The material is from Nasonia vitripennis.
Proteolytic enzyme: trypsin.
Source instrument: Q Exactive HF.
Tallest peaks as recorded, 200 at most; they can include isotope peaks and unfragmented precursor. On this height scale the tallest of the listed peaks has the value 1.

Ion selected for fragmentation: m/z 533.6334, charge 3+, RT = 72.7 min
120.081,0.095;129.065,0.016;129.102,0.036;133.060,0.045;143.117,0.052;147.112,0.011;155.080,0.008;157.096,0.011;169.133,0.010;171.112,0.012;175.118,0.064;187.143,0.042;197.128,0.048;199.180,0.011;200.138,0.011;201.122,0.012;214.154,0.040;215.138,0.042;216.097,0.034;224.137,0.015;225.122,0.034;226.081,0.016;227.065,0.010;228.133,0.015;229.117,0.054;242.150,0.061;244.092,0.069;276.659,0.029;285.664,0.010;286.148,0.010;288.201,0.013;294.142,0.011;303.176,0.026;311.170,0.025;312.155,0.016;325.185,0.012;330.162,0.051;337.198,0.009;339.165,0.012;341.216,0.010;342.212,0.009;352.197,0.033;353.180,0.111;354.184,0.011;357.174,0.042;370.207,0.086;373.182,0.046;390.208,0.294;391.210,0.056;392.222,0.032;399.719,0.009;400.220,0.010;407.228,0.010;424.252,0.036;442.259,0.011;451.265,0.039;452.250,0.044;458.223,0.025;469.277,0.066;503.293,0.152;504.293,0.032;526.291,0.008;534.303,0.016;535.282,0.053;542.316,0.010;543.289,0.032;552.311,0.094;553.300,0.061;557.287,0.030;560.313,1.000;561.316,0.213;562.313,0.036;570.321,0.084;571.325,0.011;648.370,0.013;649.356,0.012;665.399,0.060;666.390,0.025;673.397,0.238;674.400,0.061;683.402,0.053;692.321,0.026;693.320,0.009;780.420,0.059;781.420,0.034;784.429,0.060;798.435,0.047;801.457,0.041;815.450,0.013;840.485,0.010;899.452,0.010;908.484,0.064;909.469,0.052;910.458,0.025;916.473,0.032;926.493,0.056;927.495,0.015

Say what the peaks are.
175.118 → y1 +R
303.176 → y2 +Q
390.208 → y3 +S
503.293 → y4 +I
560.313 → y5 +G
673.397 → y6 +L
337.198 → y6²⁺
801.457 → y7 +Q
916.473 → y8 +D
242.150 → b2 +QL
370.207 → b3 +Q
469.277 → b4 +V
570.321 → b5 +T
683.402 → b6 +L
798.435 → b7 +D
926.493 → b8 +Q
286.148 → y2-NH3
373.182 → y3-NH3
543.289 → y5-NH3
784.429 → y7-NH3
392.222 → y7-H2O²⁺
899.452 → y8-NH3
224.137 → b2-H2O
225.122 → b2-NH3
352.197 → b3-H2O
353.180 → b3-NH3
451.265 → b4-H2O
452.250 → b4-NH3
552.311 → b5-H2O
553.300 → b5-NH3
665.399 → b6-H2O
780.420 → b7-H2O
908.484 → b8-H2O
909.469 → b8-NH3
214.154 → a2
342.212 → a3
143.117 → internal-LG-CO
171.112 → internal-LG
187.143 → internal-TL-CO
197.128 → internal-TL-H2O
200.138 → internal-QV-CO
201.122 → internal-VT
215.138 → internal-TL
216.097 → internal-SQ
228.133 → internal-QV
229.117 → internal-LD
244.092 → internal-DQ
312.155 → internal-TLD-H2O
330.162 → internal-TLD
341.216 → internal-LQV
357.174 → internal-LDQ
458.223 → internal-TLDQ
354.184 → b3-NH3 M+1
391.210 → y3 M+1
504.293 → y4 M+1
561.316 → y5 M+1
571.325 → b5 M+1
674.400 → y6 M+1
781.420 → b7-H2O M+1
927.495 → b8 M+1

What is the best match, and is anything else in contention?
QLQVTLDQLGISQR
Confidence: 99%